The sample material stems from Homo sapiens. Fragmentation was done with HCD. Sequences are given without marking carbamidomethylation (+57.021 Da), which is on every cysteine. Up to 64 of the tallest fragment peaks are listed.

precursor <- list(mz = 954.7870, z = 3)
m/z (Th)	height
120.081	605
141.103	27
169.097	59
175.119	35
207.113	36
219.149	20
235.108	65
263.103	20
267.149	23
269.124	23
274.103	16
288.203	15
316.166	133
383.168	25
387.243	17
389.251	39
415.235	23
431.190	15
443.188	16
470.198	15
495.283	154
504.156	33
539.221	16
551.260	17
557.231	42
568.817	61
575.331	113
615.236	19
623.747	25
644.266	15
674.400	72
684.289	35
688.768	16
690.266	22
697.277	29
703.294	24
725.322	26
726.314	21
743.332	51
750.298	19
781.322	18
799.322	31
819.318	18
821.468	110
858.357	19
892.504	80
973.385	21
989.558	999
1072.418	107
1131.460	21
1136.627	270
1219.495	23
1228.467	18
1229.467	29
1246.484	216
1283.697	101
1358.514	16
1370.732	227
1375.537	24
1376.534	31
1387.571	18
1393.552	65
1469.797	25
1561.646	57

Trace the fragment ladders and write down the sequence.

Given a precursor m/z of 954.7870 and a charge of 3+, the neutral mass equals 2861.339 Da.

y-ion ladder, read starting at the C-terminus, from H2O plus a proton (19.018):
y1 175.119: +156.101 = R
y2 288.203: +113.084 = L/I
y3 389.251: +101.048 = T
y4 575.331: +186.080 = W
y5 674.400: +99.069 = V
y6 821.468: +147.068 = F
y7 892.504: +71.036 = A
y8 989.558: +97.054 = P
y9 1136.627: +147.069 = F
y10 1283.697: +147.070 = F
y11 1370.732: +87.035 = S
y12 1469.797: +99.065 = V
From the final y ion to the whole peptide (MH+): 1392.55 = a gap that this step does not resolve

b ladder as read from the N-terminus, with a proton (1.007) as the base:
b 443.188: +442.181 = a gap that this step does not resolve
b 557.231: +114.043 = N
b 644.266: +87.035 = S
b 743.332: +99.066 = V
b 858.357: +115.025 = D
b 973.385: +115.028 = D
b 1131.460: +158.075 = a gap (could be A + S, or G + T, in either order)
b 1246.484: +115.024 = D
b 1393.552: +147.068 = F

Combined: {442.181}NSVDD{158.075}DFVSFFPAFVWTLR. These steps give only the mass of each gap. Read L as L or I.

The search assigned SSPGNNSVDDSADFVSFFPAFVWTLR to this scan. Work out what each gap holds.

442.181 = SSPGN (calculated 442.181)
158.075 = SA (calculated 158.069)
The whole peptide comes to 2861.330 Da, against 2861.339 measured.

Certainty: very strong
Fragment annotation: [(120.081, "Imm-F"), (141.103, "int PA-CO"), (169.097, "int PA"), (175.119, "y1"), (207.113, "int SF-CO"), (235.108, "int SF"), (263.103, "int DF"), (269.124, "int PGN"), (274.103, "int DSA"), (288.203, "y2"), (316.166, "int FPA"), (383.168, "int PGNN"), (389.251, "y3"), (415.235, "int PAFV"), (443.188, "b5"), (470.198, "int PGNNS"), (495.283, "y8^2"), (539.221, "b6-H2O"), (557.231, "b6"), (568.817, "y9^2"), (575.331, "y4"), (644.266, "b7"), (674.400, "y5"), (725.322, "b8-H2O"), (743.332, "b8"), (821.468, "y6"), (858.357, "b9"), (892.504, "y7"), (973.385, "b10"), (989.558, "y8"), (1131.460, "b12"), (1136.627, "y9"), (1228.467, "b13-H2O"), (1229.467, "b13-NH3"), (1246.484, "b13"), (1283.697, "y10"), (1370.732, "y11"), (1375.537, "b14-H2O"), (1376.534, "b14-NH3"), (1393.552, "b14"), (1469.797, "y12"), (1561.646, "b16-H2O")]